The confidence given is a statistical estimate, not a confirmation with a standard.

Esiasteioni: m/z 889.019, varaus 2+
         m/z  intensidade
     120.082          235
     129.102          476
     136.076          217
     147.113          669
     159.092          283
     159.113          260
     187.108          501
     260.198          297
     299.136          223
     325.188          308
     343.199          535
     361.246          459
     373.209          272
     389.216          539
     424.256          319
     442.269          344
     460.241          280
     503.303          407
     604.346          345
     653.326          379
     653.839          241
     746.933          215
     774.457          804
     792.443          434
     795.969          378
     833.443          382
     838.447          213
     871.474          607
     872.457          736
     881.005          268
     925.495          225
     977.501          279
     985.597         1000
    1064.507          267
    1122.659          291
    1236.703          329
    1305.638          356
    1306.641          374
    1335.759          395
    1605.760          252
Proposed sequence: SVVGVVNHPIDVTVTLK [99%]
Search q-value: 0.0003 | From protein: Piezo type mechanosensitive ion channel component 1 (Er blood group) (PIEZO1, A0A8V0XUA2) | Location: 2165-2181 | Taxon: Gallus gallus | Measured neutral mass: 1776.023 Da | Stretches of unproven order: S1-V2, V3-G4, P9-V14
Assignments:
mz,ion
985.60,y(9)
147.11,y(1)
343.20,b(4)
187.11,b(2)
129.10,y(1)-H2O
361.25,y(3)
792.44,b(8)
1335.76,y(12)
795.97,y(15)^2
442.27,b(5)
1236.70,y(11)
424.26,b(5)-H2O
325.19,b(4)-H2O
260.20,y(2)
1122.66,y(10)
159.11,a(2)

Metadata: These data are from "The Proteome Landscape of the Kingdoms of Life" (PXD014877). Experimental condition: organism: Gallus gallus; fraction: high-pH fraction 7. The enzyme used for digestion was trypsin. Mass spectrometer Q Exactive, fragmentation HCD.